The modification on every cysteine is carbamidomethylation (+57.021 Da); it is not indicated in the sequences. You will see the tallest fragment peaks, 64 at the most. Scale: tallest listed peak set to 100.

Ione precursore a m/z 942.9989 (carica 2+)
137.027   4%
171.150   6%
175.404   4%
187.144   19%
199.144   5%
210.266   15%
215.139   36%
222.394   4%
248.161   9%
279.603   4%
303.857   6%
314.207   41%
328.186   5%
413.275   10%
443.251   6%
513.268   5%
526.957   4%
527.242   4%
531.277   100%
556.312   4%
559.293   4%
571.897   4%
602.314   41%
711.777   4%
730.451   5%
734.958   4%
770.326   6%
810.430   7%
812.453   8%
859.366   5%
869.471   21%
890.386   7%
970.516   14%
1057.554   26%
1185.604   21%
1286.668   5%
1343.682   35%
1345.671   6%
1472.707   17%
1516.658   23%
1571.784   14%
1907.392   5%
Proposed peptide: TIVVEGTGASTGPIAPGETK
Confidence in the match: 0.99
PTMs: none
Elemental formula: C81H137N21O30
Error: -0.4 ppm
Matched intensity: 78%
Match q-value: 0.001
Residues whose order the peaks leave open: T1-I2, G8-A9, P13-I14, P16-E18, T19-K20
Fragment assignments:
137.027   4% n/a
171.150   6% internal-VV-CO
175.404   4% n/a
187.144   19% a2
199.144   5% internal-VV
210.266   15% n/a
215.139   36% b2
222.394   4% n/a
248.161   9% y2
279.603   4% n/a
303.857   6% n/a
314.207   41% b3
328.186   5% internal-VVE
413.275   10% b4
443.251   6% n/a
513.268   5% y5-H2O
526.957   4% n/a
527.242   4% n/a
531.277   100% y5
556.312   4% n/a
559.293   4% n/a
571.897   4% n/a
602.314   41% y6
711.777   4% n/a
730.451   5% n/a
734.958   4% n/a
770.326   6% n/a
810.430   7% b9-H2O
812.453   8% y8
859.366   5% n/a
869.471   21% y9
890.386   7% n/a
970.516   14% y10
1057.554   26% y11
1185.604   21% y13
1286.668   5% y14
1343.682   35% y15
1345.671   6% n/a
1472.707   17% y16
1516.658   23% n/a
1571.784   14% y17
1907.392   5% n/a

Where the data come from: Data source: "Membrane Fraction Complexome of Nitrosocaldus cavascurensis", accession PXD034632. Source organism: Candidatus Nitrosocaldus cavascurensis. Recorded for this sample: material: cell membrane fraction; medium: freshwater medium with 1 mM ammonium chloride and 1 mM pyruvate; setting: bioreactor batch culture at 68 °C, pH 7.0; extract: n-dodecyl-beta-D-maltoside solubilized membrane proteins, blue-native PAGE gel bands. Protease: trypsin. The measurements were made on Q Exactive HF. Peaks come from MaxQuant's processed lists, in which most multiply charged fragments are given as 1+.